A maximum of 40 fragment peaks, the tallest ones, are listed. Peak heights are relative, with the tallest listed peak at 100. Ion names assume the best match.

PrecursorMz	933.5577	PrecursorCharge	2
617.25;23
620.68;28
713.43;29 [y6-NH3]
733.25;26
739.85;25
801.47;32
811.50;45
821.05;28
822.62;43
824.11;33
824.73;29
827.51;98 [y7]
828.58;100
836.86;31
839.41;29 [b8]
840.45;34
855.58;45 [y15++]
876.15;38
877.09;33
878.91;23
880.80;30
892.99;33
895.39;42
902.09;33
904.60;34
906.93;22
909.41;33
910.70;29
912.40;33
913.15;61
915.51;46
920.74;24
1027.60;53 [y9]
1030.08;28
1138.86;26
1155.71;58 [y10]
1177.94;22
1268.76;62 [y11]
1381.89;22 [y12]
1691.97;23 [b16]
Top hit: VGQSLLLQSLPNLKAER
P(correct): 0.90
Competing matches: none in contention
Chemical formula: C82H144N24O25 | Share of listed intensity explained: 28% | Backbone bonds with an ion: 7 of 16 | Measured neutral mass: 1865.101 Da | Residues the ladder does not order: V1-G2, Q3-L5, S9-L10, P11-E16

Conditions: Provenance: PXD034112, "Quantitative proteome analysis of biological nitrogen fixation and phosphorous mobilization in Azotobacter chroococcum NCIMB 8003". Experimental condition: organism: Azotobacter chroococcum; strain: NCIMB 8003; material: cells. The sample was digested using trypsin. Spectra from Orbitrap Fusion, fragmentation method CID. MS2 resolution: low (0.5 m/z tolerance).